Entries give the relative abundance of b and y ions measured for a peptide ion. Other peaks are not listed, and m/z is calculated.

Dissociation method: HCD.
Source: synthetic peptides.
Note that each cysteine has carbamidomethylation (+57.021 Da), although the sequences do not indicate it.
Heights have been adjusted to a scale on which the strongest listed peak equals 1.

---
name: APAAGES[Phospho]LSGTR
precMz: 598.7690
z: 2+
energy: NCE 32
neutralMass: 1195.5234
mass: [169.097, 175.119, 240.134, 276.167, 311.171, 333.188, 368.193, 420.220, 443.687, 479.206, 497.235, 533.304, 563.250, 700.303, 886.367, 957.404, 1028.441]
RelativeIntensity: [1.00, 0.33, 0.90, 0.05, 0.28, 0.15, 0.05, 0.33, 0.02, 0.04, 0.03, 0.23, 0.93, 0.15, 0.45, 0.57, 0.53]
label: ["b2", "y1", "b3", "y2", "b4", "y3", "b5", "y4", "y8^2", "y9^2", "b6", "y5", "y11^2", "y6", "y8", "y9", "y10"]

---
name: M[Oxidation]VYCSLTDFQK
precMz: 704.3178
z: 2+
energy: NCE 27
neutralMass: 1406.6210
mass: [147.113, 247.111, 275.171, 410.174, 422.240, 499.734, 537.267, 570.205, 581.266, 638.314, 751.398, 770.321, 838.430, 871.369, 986.396, 998.461, 1161.525, 1260.593]
RelativeIntensity: [0.06, 0.43, 0.05, 0.30, 0.11, 0.02, 0.10, 0.03, 0.08, 0.18, 0.11, 0.02, 0.33, 0.02, 0.03, 0.50, 1.00, 0.06]
label: ["y1", "b2", "y2", "b3", "y3", "y8^2", "y4", "b4", "y9^2", "y5", "y6", "b6", "y7", "b7", "b8", "y8", "y9", "y10"]

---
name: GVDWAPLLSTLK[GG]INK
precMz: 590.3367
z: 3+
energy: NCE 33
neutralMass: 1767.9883
mass: [147.113, 157.097, 261.156, 272.124, 374.240, 415.758, 458.203, 459.274, 515.816, 529.241, 572.358, 616.378, 620.885, 626.293, 656.403, 729.462, 739.377, 806.956, 830.509, 917.541, 1030.625, 1143.710, 1240.762, 1311.799]
RelativeIntensity: [0.09, 0.49, 0.37, 0.21, 0.21, 0.02, 0.04, 0.03, 0.02, 0.11, 0.03, 0.31, 1.00, 0.04, 0.33, 0.22, 0.05, 0.02, 0.25, 0.93, 0.63, 0.19, 0.59, 0.06]
label: ["y1", "b2", "y2", "b3", "y3", "y6^2", "b4", "y7^2", "y8^2", "b5", "y9^2", "y4", "y10^2", "b6", "y11^2", "y5", "b7", "y13^2", "y6", "y7", "y8", "y9", "y10", "y11"]

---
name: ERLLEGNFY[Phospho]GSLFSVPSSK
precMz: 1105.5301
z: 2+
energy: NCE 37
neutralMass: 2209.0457
mass: [147.113, 234.145, 286.151, 321.177, 399.235, 418.230, 512.319, 517.298, 601.766, 604.330, 630.276, 641.362, 673.792, 698.383, 751.398, 812.426, 959.495, 1202.524, 1259.546, 1346.578, 1459.662]
RelativeIntensity: [0.05, 0.26, 0.04, 0.18, 0.02, 1.00, 0.06, 0.06, 0.02, 0.04, 0.03, 0.13, 0.02, 0.03, 0.02, 0.05, 0.08, 0.02, 0.02, 0.04, 0.03]
label: ["y1", "y2", "b2", "y3", "b3", "y4", "b4", "y5", "b9^2", "y6", "b10^2", "b5", "b11^2", "b6", "y7", "b7", "b8", "b9", "b10", "b11", "b12"]

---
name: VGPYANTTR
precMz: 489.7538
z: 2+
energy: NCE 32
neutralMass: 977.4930
mass: [157.097, 175.119, 254.150, 276.167, 363.182, 377.214, 411.709, 440.220, 491.257, 562.294, 725.358, 822.410, 879.432]
RelativeIntensity: [0.06, 0.04, 0.02, 0.03, 0.03, 0.06, 1.00, 0.20, 0.28, 0.79, 0.61, 0.18, 0.27]
label: ["b2", "y1", "b3", "y2", "y6^2", "y3", "y7^2", "y8^2", "y4", "y5", "y6", "y7", "y8"]

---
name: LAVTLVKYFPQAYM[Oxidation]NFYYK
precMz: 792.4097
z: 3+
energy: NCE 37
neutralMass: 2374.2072
mass: [147.113, 185.128, 284.197, 310.176, 385.245, 473.239, 498.329, 522.728, 597.397, 620.308, 670.803, 734.351, 881.386, 888.555, 939.450, 1035.624, 1044.450, 1115.487, 1243.545, 1340.598, 1487.666, 1650.730]
RelativeIntensity: [0.21, 1.00, 0.12, 0.34, 0.20, 0.24, 0.12, 0.02, 0.04, 0.13, 0.03, 0.18, 0.10, 0.10, 0.02, 0.06, 0.07, 0.11, 0.02, 0.15, 0.04, 0.02]
label: ["y1", "b2", "b3", "y2", "b4", "y3", "b5", "y7^2", "b6", "y4", "y10^2", "y5", "y6", "b8", "y14^2", "b9", "y7", "y8", "y9", "y10", "y11", "y12"]